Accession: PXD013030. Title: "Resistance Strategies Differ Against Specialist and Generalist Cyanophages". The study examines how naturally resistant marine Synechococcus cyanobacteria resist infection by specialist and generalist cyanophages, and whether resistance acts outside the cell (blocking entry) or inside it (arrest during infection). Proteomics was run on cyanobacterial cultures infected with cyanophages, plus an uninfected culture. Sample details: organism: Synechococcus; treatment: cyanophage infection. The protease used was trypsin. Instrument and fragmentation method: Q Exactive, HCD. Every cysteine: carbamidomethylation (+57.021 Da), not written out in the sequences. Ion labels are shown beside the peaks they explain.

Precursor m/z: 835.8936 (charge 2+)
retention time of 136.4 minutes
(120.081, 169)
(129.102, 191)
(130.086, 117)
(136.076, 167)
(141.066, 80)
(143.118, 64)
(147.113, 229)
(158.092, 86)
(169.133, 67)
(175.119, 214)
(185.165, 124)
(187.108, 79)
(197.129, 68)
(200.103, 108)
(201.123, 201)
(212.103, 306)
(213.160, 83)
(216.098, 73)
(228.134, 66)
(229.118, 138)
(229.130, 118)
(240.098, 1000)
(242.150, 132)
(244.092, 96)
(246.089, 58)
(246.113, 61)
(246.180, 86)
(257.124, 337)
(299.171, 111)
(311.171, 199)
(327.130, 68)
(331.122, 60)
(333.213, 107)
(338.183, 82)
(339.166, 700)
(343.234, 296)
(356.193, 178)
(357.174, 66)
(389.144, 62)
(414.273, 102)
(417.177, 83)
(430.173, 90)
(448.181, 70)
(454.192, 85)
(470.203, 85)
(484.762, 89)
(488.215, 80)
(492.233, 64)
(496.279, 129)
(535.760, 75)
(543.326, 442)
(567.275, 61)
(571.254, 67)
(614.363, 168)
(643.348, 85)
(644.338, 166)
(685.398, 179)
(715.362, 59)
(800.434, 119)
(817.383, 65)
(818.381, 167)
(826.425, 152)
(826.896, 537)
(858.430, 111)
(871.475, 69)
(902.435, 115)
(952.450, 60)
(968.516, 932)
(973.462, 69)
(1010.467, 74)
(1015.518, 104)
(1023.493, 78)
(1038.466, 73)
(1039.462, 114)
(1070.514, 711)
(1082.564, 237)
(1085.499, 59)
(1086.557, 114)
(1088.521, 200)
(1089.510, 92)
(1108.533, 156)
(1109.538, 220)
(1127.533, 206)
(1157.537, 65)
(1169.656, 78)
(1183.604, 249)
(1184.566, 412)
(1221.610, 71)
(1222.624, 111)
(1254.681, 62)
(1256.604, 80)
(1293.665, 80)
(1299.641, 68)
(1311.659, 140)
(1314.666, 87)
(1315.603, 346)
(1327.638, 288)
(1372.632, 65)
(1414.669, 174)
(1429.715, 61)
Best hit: no reliable match
Measured neutral mass: 1669.773 Da